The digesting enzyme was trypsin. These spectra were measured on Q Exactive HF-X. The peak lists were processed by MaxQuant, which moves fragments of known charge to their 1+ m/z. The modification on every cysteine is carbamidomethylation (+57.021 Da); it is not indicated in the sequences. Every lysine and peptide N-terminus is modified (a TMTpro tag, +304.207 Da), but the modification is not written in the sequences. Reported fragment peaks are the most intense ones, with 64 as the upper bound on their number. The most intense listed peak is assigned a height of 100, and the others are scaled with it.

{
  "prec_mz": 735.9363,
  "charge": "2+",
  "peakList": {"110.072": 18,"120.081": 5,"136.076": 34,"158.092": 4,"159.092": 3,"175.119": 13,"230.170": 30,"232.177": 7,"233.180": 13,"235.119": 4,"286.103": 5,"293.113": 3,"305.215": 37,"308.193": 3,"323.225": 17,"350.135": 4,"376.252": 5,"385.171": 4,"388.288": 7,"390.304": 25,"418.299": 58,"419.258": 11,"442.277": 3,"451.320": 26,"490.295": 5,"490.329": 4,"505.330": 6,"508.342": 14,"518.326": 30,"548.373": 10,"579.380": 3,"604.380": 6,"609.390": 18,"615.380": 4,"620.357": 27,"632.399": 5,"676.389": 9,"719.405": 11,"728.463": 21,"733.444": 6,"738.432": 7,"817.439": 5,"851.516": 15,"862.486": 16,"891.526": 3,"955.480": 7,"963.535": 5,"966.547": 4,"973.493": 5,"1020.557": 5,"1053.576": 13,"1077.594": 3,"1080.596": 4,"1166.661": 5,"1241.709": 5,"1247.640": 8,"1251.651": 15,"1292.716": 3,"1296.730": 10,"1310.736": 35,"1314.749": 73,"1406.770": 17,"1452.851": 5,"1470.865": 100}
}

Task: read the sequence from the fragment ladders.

Neutral precursor mass: 1469.858 Da, from m/z 735.9363 at charge 2+.

Reading from the C-terminal end, the y series starts at water plus a proton (19.018):
y1 451.320: +432.302 = K(+304.21)
y2 508.342: +57.022 = G
y3 609.390: +101.048 = T
y4 738.432: +129.042 = E
y5 851.516: +113.084 = L/I
y6 966.547: +115.031 = D
y7 1053.576: +87.029 = S
Whole peptide (MH+) minus the last y ion: 417.29 = L/I with the terminal +304.21

b series (read from the N-terminus; start 1.007, a proton):
b1 418.299: +417.292 = L/I with the terminal +304.21
b2 505.330: +87.031 = S
b3 620.357: +115.027 = D
b4 733.444: +113.087 = L/I
b5 862.486: +129.042 = E
b6 963.535: +101.049 = T
b7 1020.557: +57.022 = G
Final b -> MH+ less water: 432.30 = K(+304.21)

The match is LSDLETGK (calculated mass 1469.859 Da). These steps cannot tell L from I.

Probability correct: 99%
Identified fragments: intact tag at 305.215, a1 at 390.304, b1 at 418.299, y1 at 451.320, y2-H2O at 490.329, b2 at 505.330, y2 at 508.342, y3 at 609.390, b3 at 620.357, b4 at 733.444, y4 at 738.432, y5 at 851.516, b5 at 862.486, b6 at 963.535, y6 at 966.547, b7 at 1020.557, y7 at 1053.576, p at 1470.865